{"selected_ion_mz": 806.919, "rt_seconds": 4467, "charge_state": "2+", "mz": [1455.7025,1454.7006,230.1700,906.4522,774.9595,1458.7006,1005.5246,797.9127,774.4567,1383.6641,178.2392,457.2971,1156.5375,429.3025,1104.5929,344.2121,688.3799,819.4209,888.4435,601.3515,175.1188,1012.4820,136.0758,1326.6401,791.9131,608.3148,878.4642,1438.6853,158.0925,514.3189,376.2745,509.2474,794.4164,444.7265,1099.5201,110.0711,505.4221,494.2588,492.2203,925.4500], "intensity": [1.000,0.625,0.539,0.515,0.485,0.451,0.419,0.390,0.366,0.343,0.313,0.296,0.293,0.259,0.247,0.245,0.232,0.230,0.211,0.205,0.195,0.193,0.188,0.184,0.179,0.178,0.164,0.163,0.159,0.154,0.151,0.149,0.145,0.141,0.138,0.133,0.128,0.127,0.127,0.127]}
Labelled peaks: 175.12 (y1 +R); 509.25 (y5); 608.31 (y6 +V); 794.42 (y8 +SV); 925.45 (y9 +M); 1012.48 (y10 +S); 1099.52 (y11 +S); 1156.54 (y12 +G); 1326.64 (y14 +GL); 344.21 (b2 +[TMT6plex]-GG); 457.30 (b3 +L); 514.32 (b4 +G); 601.35 (b5 +S); 688.38 (b6 +S); 819.42 (b7 +M); 906.45 (b8 +S); 1005.52 (b9 +V); 1104.59 (b10 +V); 158.09 (y1-NH3); 492.22 (y5-NH3); 888.44 (b8-H2O); 429.30 (a3); 878.46 (a8); 797.91 (precursor-H2O 2+); 136.08 (Imm-Y); 230.17 (tag ion)
Best hit: [TMT6plex]-GGLGSSMSVVGGYGR
Estimated probability: 99%
Runners-up: none
Modifications: a TMT 6/10/11-plex tag on the N-terminus | Neutral mass: 1611.823 Da

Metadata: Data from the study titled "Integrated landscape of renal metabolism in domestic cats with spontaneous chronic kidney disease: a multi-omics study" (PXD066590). Derived from Felis catus. Experimental condition: material: kidney medulla. Digestion protease: trypsin. Acquired on Orbitrap Fusion Lumos.